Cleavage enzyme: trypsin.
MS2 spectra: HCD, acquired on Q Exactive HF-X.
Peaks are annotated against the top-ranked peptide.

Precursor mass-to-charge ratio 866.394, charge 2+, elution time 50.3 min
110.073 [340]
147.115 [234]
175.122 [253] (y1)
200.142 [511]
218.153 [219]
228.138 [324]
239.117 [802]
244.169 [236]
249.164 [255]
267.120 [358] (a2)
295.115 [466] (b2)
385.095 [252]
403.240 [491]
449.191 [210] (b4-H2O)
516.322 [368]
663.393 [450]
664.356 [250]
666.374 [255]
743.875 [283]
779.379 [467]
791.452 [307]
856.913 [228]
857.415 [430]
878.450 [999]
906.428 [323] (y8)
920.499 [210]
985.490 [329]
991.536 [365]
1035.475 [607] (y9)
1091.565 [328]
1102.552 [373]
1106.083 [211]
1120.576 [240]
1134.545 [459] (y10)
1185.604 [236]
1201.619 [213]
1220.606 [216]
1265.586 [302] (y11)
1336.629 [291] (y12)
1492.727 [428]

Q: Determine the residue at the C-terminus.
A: R = arginine.

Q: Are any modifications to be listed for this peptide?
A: Yes, the peptide has oxidation on M1.

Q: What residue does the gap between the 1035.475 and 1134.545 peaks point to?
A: Measured gap 99.070 versus residue mass 99.068: a match to valine (V).

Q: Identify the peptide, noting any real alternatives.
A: M[Oxidation]FTAMVESVDDDVTR
Confidence in the match: 99%